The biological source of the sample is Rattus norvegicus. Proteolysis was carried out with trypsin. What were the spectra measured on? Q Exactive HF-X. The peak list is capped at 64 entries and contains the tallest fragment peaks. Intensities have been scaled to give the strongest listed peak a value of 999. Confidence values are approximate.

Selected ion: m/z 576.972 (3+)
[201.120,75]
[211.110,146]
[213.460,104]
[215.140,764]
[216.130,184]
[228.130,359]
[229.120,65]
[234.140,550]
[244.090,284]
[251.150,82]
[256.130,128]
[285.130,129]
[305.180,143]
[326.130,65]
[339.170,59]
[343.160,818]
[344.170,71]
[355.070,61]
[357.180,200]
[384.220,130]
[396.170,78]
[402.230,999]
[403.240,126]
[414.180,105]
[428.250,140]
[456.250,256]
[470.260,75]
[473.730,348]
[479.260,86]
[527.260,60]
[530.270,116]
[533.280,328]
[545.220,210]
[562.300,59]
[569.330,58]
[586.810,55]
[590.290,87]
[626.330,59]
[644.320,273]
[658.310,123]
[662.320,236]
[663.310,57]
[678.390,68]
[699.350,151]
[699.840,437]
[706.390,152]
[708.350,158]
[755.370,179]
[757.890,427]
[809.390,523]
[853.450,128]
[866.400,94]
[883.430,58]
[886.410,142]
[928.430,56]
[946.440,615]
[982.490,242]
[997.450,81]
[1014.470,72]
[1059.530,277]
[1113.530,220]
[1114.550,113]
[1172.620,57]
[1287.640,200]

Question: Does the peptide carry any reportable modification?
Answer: No, none to report.

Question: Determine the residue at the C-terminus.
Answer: Lysine (K).

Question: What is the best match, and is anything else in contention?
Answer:
1. TIVQDILHFEMPASK (firm)

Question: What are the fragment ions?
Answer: 305.180 is y3 +ASK | 402.230 is y4 +P | 533.280 is y5 +M | 662.320 is y6 +E | 809.390 is y7 +F | 946.440 is y8 +H | 473.730 is y8(2+) | 1059.530 is y9 +L | 530.270 is y9(2+) | 1172.620 is y10 +I | 586.810 is y10(2+) | 1287.640 is y11 +D | 644.320 is y11(2+) | 708.350 is y12(2+) +Q | 757.890 is y13(2+) +V | 215.140 is b2 +TI | 216.130 is y2-18 | 384.220 is y4-18 | 928.430 is y8-18 | 699.350 is y12-18(2+) | 699.840 is y12-17(2+) | 229.120 is int. DI | 251.150 is int. LH | 256.130 is int. PAS | 343.160 is int. VQD | 357.180 is int. QDI | 396.170 is int. HFE-18 | 414.180 is int. HFE | 470.260 is int. QDIL | 479.260 is int. DILH | 527.260 is int. LHFE | 545.220 is int. HFEM

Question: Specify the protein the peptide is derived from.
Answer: Microsomal triglyceride transfer protein large subunit (Mttp, D4A1W8), residues 577 to 591.

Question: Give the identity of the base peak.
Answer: m/z 402.230 is labelled y4, which refers to the last 4 residues (PASK), charge 1+.